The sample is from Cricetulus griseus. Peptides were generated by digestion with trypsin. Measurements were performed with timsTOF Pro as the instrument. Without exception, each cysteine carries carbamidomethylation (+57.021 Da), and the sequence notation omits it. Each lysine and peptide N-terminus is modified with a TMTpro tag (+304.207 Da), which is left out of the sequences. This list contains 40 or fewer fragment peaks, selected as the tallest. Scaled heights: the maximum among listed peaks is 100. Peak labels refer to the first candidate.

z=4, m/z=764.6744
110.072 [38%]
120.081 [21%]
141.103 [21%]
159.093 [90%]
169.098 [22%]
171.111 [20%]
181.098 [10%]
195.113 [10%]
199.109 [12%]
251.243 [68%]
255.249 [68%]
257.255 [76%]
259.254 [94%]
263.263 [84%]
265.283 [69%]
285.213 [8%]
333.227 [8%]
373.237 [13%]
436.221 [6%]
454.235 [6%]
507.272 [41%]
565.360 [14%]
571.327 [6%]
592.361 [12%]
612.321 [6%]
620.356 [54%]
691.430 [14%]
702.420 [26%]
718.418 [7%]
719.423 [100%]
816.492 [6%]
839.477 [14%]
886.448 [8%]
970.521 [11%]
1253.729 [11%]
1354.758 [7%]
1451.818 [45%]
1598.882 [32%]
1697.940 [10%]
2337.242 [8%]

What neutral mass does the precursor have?
3054.668 Da, obtained as 4 × (m/z − 1.00728).

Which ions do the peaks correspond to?
y2+ at 565.360 | y3+ at 702.420 | y4+ at 839.477 | y5+ at 970.521 | y9+ at 1354.758 | y10+ at 1451.818 | y11+ at 1598.882 | y12+ at 1697.940 | y18+ at 2337.242 | b2+ at 507.272 | b3+ at 620.356 | b4+ at 719.423 | a3+ at 592.361 | a4+ at 691.430 | internal PA-CO at 141.103 | internal PA at 169.098 | internal LG at 171.111 | internal PT-H2O at 181.098 | internal PP at 195.113 | internal PT at 199.109 | imm(H) at 110.072 | imm(F) at 120.081 | imm(W) at 159.093

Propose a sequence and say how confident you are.
SDIVPPASTWVFPTLGIMHHNK - very high, 99%

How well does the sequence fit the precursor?
theoretical_mz=764.6725; error=+2.4 ppm.